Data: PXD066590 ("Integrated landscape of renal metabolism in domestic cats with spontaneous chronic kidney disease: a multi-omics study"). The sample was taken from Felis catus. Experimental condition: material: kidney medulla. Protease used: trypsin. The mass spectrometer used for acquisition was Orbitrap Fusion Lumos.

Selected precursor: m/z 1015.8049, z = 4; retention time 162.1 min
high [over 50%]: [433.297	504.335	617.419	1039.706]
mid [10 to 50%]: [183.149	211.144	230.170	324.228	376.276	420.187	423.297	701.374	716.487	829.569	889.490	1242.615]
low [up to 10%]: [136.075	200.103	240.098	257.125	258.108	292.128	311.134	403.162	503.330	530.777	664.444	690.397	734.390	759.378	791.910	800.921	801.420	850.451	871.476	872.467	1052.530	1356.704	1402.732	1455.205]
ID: QAPQTIHLPSGEILDVFDAAEQYQQAGLPLIVLAGK(tmt) (prob. 90%)
Molecular formula: C182[13C]4H296N45[15N]O55
Calculated monoisotopic mass: 4059.1884 Da
Precursor error: +0.5 ppm
Matched intensity: 89%
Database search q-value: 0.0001
Protein match: Iron-responsive element-binding protein 1 (ACO1, A0ABI7X6T6)
Protein's organism: Felis catus
Observed mass: 4059.190 Da
Order not shown by the fragments: Q1-A2, P3-L8, P9-D15, F17-A20, E21-L28, P29-L30
Ion assignments:
| m/z | ion |
|---|---|
| 136.08 | immonium Y |
| 183.15 | int(LP-CO) |
| 200.10 | b2 |
| 211.14 | int(LP) |
| 230.17 | tag ion |
| 240.10 | int(EQ-H2O) |
| 257.13 | int(QQ) |
| 258.11 | int(EQ) |
| 292.13 | int(QY) |
| 324.23 | int(LPL) |
| 376.28 | y1 |
| 420.19 | int(QYQ) |
| 423.30 | int(PLIV) |
| 433.30 | y2 |
| 504.34 | y3 |
| 617.42 | y4 |
| 690.40 | int(PQTIHL) |
| 716.49 | y5 |
| 759.38 | b7-NH3 |
| 791.91 | b15-H2O++ |
| 800.92 | b15++ |
| 801.42 | b15++ M+1 |
| 829.57 | y6 |
| 850.45 | b16++ |
| 871.48 | b8-H2O |
| 872.47 | b8-NH3 |
| 889.49 | b8 |
| 1039.71 | y8 |
| 1052.53 | b20++ |
| 1242.62 | b12-NH3 |